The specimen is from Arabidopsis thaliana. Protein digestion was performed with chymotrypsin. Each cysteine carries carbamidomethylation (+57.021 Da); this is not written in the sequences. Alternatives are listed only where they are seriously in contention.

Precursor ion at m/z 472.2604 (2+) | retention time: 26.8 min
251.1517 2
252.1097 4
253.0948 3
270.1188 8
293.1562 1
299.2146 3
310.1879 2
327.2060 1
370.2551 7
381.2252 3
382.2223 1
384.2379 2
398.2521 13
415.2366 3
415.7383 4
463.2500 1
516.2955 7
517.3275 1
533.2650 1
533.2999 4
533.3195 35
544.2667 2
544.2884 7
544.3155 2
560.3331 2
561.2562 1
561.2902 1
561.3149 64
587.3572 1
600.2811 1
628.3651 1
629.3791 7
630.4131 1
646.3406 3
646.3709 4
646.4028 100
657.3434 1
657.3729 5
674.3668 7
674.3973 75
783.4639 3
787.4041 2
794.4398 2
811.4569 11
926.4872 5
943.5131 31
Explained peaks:
- 251.1517: internal IH
- 252.1097: y2-H2O
- 253.0948: y2-NH3
- 270.1188: y2
- 299.2146: a3
- 310.1879: b3-NH3
- 370.2551: a4
- 381.2252: b4-NH3
- 398.2521: b4
- 463.2500: p-H2O²⁺
- 533.3195: a5
- 544.2884: b5-NH3
- 561.3149: b5
- 600.2811: y5-NH3
- 646.4028: a6
- 657.3729: b6-NH3
- 674.3973: b6
- 783.4639: a7
- 787.4041: y7
- 794.4398: b7-NH3
- 811.4569: b7
- 943.5131: p
Proposed peptide: RGLAYIHN
Chance of being right: 50%
Other possibilities: RGLAYLHN [50%]
These differ only by I and L, which have the same mass.
Observed mass: 942.506 Da